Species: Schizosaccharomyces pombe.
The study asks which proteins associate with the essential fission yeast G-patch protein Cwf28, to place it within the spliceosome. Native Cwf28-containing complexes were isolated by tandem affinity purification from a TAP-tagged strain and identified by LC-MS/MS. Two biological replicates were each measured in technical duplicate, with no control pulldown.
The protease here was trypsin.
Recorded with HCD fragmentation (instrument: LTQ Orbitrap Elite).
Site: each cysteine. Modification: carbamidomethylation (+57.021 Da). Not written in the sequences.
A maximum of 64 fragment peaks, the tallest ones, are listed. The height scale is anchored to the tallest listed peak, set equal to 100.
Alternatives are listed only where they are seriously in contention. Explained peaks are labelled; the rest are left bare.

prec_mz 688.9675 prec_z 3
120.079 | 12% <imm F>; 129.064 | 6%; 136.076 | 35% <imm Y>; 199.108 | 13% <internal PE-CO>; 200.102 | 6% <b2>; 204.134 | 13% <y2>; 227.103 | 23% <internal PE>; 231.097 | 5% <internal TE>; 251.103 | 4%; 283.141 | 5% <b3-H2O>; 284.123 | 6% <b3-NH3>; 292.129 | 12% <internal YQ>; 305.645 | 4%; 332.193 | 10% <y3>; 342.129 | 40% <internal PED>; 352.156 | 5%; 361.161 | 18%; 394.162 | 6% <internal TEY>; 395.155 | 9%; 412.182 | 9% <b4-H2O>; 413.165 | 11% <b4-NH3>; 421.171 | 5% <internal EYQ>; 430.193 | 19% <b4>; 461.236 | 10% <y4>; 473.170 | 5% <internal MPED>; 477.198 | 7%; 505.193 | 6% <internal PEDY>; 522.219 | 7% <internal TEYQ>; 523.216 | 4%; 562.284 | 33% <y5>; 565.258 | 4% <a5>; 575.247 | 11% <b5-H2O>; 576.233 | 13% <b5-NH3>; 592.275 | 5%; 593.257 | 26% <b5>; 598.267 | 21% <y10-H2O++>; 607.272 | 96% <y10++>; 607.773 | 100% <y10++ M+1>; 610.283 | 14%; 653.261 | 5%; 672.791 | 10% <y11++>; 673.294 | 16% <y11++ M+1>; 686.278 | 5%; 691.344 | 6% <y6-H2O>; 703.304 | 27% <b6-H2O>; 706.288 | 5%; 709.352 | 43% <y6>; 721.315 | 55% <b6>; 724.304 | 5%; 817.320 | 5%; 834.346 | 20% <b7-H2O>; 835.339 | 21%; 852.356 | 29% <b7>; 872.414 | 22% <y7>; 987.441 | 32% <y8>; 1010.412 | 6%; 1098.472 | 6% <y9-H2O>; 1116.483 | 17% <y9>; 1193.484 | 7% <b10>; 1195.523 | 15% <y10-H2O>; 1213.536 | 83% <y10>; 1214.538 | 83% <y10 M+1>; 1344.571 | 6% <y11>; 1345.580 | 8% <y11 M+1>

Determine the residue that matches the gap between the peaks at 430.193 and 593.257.
Between the peaks lies a gap of 163.064, matching tyrosine (Y), for which the residue mass is 163.063.

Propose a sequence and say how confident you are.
{"QATEYQMPEDYFTEQGK": 0.99}